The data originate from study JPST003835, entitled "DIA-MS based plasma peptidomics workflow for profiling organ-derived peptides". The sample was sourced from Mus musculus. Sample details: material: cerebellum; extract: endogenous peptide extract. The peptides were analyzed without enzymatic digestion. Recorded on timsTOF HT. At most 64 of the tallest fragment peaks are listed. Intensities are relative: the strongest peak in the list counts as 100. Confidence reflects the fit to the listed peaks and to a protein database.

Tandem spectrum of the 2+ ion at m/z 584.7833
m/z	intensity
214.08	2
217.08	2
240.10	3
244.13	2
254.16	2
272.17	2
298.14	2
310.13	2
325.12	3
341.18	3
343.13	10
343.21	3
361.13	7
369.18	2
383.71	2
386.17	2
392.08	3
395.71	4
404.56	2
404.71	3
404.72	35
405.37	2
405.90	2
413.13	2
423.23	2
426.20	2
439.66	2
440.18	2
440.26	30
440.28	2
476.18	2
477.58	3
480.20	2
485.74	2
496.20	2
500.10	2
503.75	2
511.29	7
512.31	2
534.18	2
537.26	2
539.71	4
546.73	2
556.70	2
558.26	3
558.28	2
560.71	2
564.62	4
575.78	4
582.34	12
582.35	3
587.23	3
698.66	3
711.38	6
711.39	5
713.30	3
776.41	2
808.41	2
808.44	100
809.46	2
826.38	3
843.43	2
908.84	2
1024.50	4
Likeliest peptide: GSSEPEAAPAPR (0.99)
Modifications: none
Formula: C48H77N15O19
Monoisotopic mass: 1167.5520 Da
Mass error: +0.0 ppm
Share of listed intensity explained: 69%
Protein: ProSAAS (Pcsk1n, Q9QXV0)
Location: 203-214
Interpreted peaks: 214.08 is b3-H2O, 217.08 is int SE, 272.17 is y2, 298.14 is int PEA, 343.13 is b4-H2O, 343.21 is y3, 361.13 is b4, 395.71 is y8-H2O++, 404.72 is y8++, 423.23 is y4-NH3, 440.18 is b5-H2O, 440.26 is y4, 503.75 is y10-H2O++, 511.29 is y5, 575.78 is parent-H2O++, 582.34 is y6, 587.23 is b6, 711.38 is y7, 808.44 is y8, 1024.50 is y10